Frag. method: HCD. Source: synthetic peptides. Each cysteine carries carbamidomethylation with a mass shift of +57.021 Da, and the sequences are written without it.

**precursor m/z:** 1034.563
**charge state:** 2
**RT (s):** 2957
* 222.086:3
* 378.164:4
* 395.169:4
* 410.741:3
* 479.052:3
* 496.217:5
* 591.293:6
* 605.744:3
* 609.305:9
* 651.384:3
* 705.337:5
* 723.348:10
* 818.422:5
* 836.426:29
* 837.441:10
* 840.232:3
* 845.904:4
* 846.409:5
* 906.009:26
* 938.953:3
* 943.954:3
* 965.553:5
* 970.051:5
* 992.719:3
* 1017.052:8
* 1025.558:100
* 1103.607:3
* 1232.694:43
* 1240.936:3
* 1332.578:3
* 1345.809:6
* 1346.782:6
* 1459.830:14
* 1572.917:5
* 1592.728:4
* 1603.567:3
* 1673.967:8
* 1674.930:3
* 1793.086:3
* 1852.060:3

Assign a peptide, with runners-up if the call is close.
EQHTLNLPAVNSITYVLR - 99%

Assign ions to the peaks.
{"395.17": "b3", "496.22": "b4", "591.29": "b5-H2O", "609.31": "b5", "651.38": "y5", "705.34": "b6-H2O", "723.35": "b6", "818.42": "b7-H2O", "836.43": "b7", "906.01": "y16++", "965.55": "y8", "970.05": "y17++", "1025.56": "prec-H2O++", "1232.69": "y11", "1345.81": "y12", "1459.83": "y13", "1572.92": "y14", "1673.97": "y15"}

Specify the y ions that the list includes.
y5, y8, y11, y12, y13, y14, y15, y16 and y17.